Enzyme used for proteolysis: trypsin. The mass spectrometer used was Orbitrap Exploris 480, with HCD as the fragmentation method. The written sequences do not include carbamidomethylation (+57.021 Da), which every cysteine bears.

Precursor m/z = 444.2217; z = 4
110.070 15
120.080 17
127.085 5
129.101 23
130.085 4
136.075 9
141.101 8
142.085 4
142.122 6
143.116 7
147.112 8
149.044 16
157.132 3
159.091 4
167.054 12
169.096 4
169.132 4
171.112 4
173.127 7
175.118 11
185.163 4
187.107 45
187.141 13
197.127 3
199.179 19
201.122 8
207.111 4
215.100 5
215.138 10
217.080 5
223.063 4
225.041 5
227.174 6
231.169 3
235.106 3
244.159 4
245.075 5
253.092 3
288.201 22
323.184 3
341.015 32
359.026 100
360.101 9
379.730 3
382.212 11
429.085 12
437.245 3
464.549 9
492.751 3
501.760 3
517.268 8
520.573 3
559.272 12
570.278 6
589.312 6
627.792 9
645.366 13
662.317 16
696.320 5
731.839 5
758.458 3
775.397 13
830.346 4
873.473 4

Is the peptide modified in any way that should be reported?
Nope.

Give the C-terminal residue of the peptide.
R (arginine).

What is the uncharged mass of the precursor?
Evaluating 4 × (m/z − 1.00728) gives 1772.858 Da.

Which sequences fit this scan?
ITPAHDFNDFEVGRR
Conf.: secure

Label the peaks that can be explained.
Imm-H (110.070); Imm-F (120.080); y_3^3+ (130.085); y_1 (175.118); a_2 (187.141); b_2-H2O (197.127); b_2 (215.138); y_4^2+ (244.159); y_6^2+ (382.212); y_11^3+ (464.549); y_9^2+ (570.278); y_10^2+ (627.792); y_11^2+ (696.320); y_12^2+ (731.839)

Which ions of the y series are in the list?
y1, y3, y4, y6, y9, y10, y11 and y12.

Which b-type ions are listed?
b2.

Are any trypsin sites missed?
The peptide has 1, after R14.